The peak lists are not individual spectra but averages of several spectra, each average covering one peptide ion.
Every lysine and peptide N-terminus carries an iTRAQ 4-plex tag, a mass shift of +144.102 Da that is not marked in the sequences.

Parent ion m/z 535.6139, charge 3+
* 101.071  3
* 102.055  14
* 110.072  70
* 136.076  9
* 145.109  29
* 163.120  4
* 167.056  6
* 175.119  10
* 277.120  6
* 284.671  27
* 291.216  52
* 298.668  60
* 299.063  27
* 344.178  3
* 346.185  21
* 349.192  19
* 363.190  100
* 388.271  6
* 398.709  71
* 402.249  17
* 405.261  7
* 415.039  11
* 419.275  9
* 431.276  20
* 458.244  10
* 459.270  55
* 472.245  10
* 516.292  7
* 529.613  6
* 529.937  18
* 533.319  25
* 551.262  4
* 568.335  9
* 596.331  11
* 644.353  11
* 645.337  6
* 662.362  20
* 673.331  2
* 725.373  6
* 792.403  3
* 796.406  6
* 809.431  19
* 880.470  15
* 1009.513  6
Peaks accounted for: [(101.071, "imm(Q)"), (102.055, "imm(E)"), (110.072, "imm(H)"), (145.109, "intact tag"), (277.120, "internal FE"), (291.216, "y1"), (298.668, "b4²⁺"), (346.185, "b2"), (363.190, "b5²⁺"), (398.709, "b6²⁺"), (402.249, "y2-NH3"), (419.275, "y2"), (431.276, "a3"), (459.270, "b3"), (472.245, "b7²⁺"), (516.292, "y3-NH3"), (529.613, "parent-H2O³⁺"), (529.937, "parent-NH3³⁺"), (533.319, "y3"), (568.335, "a4"), (596.331, "b4"), (644.353, "y4-H2O"), (645.337, "y4-NH3"), (662.362, "y4"), (725.373, "b5"), (792.403, "y5-NH3"), (796.406, "b6"), (809.431, "y5"), (880.470, "y6"), (1009.513, "y7")]
Call: SNIHEAFENQK (99%)
PTMs: only the fixed ones
Molecular formula: C64[13C]6H109N19[15N]2O22
Monoisotopic mass: 1603.8198 Da
Bonds covered: 9 of 10
Residues whose order the peaks leave open: S1-N2

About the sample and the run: The sample analysed here came from Plasmodium falciparum. Fragmentation was carried out by HCD.